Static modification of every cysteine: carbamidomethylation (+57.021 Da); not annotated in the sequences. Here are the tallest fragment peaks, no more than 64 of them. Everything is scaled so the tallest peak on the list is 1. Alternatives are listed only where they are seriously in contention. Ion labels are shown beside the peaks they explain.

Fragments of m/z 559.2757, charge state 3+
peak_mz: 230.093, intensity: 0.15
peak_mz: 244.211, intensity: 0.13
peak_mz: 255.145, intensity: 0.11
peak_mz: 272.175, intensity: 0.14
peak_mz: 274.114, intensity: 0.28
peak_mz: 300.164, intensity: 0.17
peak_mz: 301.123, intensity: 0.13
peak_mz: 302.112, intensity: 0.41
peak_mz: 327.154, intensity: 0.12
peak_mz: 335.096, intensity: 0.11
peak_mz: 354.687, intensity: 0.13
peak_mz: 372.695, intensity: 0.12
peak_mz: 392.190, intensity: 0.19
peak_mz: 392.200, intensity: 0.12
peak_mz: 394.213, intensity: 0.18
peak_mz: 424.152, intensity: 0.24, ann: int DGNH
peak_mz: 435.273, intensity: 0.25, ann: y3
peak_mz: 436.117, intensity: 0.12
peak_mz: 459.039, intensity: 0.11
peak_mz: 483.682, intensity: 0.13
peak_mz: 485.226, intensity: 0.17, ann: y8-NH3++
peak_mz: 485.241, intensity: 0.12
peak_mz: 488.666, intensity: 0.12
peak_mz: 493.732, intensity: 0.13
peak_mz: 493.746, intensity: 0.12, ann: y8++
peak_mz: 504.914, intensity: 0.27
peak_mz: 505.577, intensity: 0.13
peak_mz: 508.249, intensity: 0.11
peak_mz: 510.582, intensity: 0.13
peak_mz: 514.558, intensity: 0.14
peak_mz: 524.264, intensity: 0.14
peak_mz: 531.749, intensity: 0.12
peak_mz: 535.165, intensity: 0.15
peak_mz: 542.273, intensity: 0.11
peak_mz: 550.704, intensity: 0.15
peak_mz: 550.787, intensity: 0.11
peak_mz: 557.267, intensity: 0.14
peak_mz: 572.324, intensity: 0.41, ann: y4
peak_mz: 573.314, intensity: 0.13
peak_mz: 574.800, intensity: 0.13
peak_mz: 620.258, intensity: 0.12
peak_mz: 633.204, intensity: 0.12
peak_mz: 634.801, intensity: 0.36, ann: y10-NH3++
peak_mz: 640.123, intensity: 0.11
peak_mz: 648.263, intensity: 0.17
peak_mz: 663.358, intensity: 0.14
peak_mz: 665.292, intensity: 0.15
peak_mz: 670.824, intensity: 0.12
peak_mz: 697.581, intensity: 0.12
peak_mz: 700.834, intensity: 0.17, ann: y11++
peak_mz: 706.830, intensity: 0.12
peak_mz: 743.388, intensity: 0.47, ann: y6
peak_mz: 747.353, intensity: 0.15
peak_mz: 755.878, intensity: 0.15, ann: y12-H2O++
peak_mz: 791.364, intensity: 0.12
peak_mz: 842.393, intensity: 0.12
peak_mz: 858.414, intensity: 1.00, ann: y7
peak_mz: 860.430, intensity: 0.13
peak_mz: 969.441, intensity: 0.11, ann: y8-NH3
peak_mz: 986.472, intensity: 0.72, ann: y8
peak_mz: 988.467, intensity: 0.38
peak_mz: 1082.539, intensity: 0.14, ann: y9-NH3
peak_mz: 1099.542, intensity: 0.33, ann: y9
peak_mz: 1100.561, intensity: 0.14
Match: FKDWLQDGNHLFR (high, 99%)
Chemical formula: C78H110N22O20
Theoretical neutral mass: 1674.8267 Da
Precursor mass error: -12.8 ppm
Matched intensity: 39%
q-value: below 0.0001
Observed mass: 1674.805 Da
Order taken from the database: F1-K2, D3-W4, G8-N9, L11-R13

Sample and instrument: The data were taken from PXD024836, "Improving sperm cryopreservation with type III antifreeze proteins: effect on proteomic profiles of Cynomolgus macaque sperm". Conditions of this sample: organism: Macaca fascicularis; material: sperm. The protease used was trypsin. Mass spectrometer used: timsTOF Pro.